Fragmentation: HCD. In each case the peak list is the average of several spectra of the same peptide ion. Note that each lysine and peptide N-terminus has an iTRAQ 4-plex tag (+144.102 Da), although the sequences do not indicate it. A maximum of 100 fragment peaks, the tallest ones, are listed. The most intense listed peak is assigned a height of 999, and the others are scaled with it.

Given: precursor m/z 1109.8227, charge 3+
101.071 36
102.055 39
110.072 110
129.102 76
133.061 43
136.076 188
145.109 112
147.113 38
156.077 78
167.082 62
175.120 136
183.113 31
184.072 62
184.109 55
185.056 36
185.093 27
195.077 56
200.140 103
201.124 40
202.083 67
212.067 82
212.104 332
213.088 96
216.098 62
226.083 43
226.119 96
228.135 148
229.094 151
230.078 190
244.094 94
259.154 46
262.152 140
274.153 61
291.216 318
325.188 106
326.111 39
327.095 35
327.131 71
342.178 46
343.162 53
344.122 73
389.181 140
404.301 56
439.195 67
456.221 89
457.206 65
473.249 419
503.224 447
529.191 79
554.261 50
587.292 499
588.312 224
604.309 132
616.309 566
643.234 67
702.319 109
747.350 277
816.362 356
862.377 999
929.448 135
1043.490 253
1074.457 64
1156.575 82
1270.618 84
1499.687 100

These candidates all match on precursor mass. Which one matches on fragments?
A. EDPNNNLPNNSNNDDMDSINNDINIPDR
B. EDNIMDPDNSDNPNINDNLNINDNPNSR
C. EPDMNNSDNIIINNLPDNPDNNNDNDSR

Best fit: B

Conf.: 99%
Annotated peaks: 102.055 -> imm E, 145.109 -> cleaved tag, 175.120 -> y1, 184.072 -> internal-NS-H2O, 184.109 -> internal-NP-CO, 185.093 -> internal-DP-CO, 200.140 -> internal-NI-CO, 202.083 -> internal-NS, 212.104 -> internal-NP, 213.088 -> internal-DP, 228.135 -> internal-NI, 230.078 -> internal-DN, 262.152 -> y2, 274.153 -> b1, 325.188 -> internal-PNI, 327.131 -> internal-PDN, 342.178 -> internal-NIN, 343.162 -> internal-DNI, 344.122 -> internal-NDN, 389.181 -> b2, 456.221 -> y4-NH3, 457.206 -> internal-IMDP, 473.249 -> y4, 503.224 -> b3, 529.191 -> internal-PDNSD, 554.261 -> internal-PNIND, 587.292 -> y5, 588.312 -> a4, 616.309 -> b4, 643.234 -> internal-PDNSDN, 702.319 -> y6, 747.350 -> b5, 816.362 -> y7, 862.377 -> b6, 929.448 -> y8, 1043.490 -> y9, 1074.457 -> b8, 1156.575 -> y10, 1270.618 -> y11, 1499.687 -> y13